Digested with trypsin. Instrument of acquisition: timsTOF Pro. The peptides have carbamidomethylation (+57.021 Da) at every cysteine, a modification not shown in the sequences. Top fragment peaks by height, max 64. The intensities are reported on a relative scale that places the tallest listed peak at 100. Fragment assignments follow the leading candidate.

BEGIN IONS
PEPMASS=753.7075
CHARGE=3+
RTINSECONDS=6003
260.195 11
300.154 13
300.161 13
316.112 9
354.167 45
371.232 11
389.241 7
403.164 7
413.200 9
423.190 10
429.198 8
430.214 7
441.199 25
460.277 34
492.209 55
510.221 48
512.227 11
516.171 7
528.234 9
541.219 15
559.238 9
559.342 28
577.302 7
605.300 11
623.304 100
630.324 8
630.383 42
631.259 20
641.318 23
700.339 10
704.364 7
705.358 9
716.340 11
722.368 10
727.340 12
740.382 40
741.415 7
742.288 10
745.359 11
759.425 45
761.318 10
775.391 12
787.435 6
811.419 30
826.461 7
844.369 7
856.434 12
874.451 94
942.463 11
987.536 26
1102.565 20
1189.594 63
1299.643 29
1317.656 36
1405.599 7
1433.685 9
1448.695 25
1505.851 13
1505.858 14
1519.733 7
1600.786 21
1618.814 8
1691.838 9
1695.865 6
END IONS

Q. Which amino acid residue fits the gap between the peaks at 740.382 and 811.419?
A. The gap equals 71.037 and corresponds to alanine (A), which has a residue mass of 71.037.

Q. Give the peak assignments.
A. b6-H2O+ at 623.304; y8+ at 874.451; y11+ at 1189.594; b5-H2O+ at 510.221; y7+ at 759.425; b3+ at 354.167; y6+ at 630.383; b7+ at 740.382; y12+ at 1317.656; y4+ at 460.277; b8+ at 811.419; y12-H2O+ at 1299.643; y5+ at 559.342; y9+ at 987.536; y13+ at 1448.695; b4+ at 441.199; b6+ at 641.318; y15-H2O+ at 1600.786; y10+ at 1102.565; internal EAV at 300.154; y8-H2O+ at 856.434; y3-H2O+ at 371.232; y13-NH3++ at 716.340; y2+ at 260.195; b9+ at 942.463; b4-H2O+ at 423.190; b7-H2O+ at 722.368; b5+ at 528.234; a4+ at 413.200; internal DEA at 316.112; y15+ at 1618.814; internal LDEA at 429.198; internal VAMQ at 430.214; y14+ at 1519.733; y3+ at 389.241; y7-H2O+ at 741.415

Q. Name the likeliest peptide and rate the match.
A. [Gln->pyro-Glu]-QLESSIVAMQSDLDEAVAELK
Assignment confidence: 0.99